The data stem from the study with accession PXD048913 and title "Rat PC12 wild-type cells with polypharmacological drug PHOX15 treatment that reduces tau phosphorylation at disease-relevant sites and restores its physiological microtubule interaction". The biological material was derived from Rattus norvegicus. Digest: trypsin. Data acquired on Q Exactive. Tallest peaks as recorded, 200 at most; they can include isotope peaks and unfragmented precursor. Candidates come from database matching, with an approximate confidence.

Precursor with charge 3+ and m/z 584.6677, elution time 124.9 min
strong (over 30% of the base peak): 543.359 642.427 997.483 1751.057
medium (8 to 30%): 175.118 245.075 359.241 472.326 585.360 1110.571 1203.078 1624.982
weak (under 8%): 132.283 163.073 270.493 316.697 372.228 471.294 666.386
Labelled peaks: 175.118 [y1] | 245.075 [internal DE] | 359.241 [y3] | 472.326 [y4] | 543.359 [y5] | 642.427 [y6] | 666.386 [b6] | 997.483 [b9] | 1110.571 [b10]
Candidate peptides:
#1 LPIVNESDELVAIIAR | probable, 90%
Molecular formula: C78H134N20O25 | Theoretical neutral mass: 1750.9829 Da | Precursor mass error: -0.9 ppm | Cleavages seen: 7 of 15 | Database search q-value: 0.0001 | Protein's organism: Rattus norvegicus